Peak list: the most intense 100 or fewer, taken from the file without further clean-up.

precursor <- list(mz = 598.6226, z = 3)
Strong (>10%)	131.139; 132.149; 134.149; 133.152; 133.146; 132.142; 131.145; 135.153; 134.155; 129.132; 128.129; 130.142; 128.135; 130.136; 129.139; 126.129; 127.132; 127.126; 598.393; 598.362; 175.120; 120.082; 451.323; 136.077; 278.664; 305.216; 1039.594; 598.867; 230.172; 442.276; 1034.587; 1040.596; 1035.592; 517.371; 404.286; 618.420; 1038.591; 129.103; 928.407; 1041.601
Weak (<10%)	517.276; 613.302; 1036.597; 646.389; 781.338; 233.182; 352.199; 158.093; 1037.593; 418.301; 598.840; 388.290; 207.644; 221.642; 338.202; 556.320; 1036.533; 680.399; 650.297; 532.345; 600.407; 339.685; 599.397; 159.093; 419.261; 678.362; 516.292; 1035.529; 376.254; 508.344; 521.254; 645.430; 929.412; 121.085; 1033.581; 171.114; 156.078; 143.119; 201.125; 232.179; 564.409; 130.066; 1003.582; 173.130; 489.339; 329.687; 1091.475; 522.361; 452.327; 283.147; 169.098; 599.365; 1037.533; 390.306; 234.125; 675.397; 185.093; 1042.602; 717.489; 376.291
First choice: [+304.2071]-HNFYFMEMNTR
Confidence: high, 99%
Not ruled out: none in contention
Mods: a TMTpro tag on the N-terminus; Calculated monoisotopic mass: 1792.8350 Da; Error: +6.1 ppm; Intensity explained: 75%; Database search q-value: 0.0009; Neutral mass: 1792.846 Da
Fragment annotation:
immonium F: 120.082
immonium F 13C: 121.085
reporter ion: 126.129
reporter ion: 127.126
reporter ion: 127.132
reporter ion: 128.129
reporter ion: 128.135
reporter ion: 129.132
reporter ion: 129.139
reporter ion: 130.136
reporter ion: 130.142
reporter ion: 131.139
reporter ion: 131.145
reporter ion: 132.142
reporter ion: 132.149
reporter ion: 133.146
reporter ion: 133.152
reporter ion: 134.149
reporter ion: 134.155
reporter ion: 135.153
immonium Y: 136.077
y1-NH3: 158.093
y1: 175.120
b1(2+): 221.642
b2(2+): 278.664
whole tag: 305.216
b3(2+): 352.199
b1: 442.276
y4: 521.254
b2: 556.320
y5: 650.297
a3: 675.397
y6: 781.338
y7: 928.407
y7 13C: 929.412
y8: 1091.475

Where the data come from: The analysed material came from Mus musculus. Hippocampal tissue fractions run on short gels, in-gel trypsin digestion, TMT18-plex labelling, pooled, basic pH RP fractionation, nano C18 90 min gradient LC-MS/MS on Orbitrap Exploris 480, data-dependent HCD. The proteins underwent trypsin digestion. Instrument used: Orbitrap Exploris 480. Fragmentation used: HCD.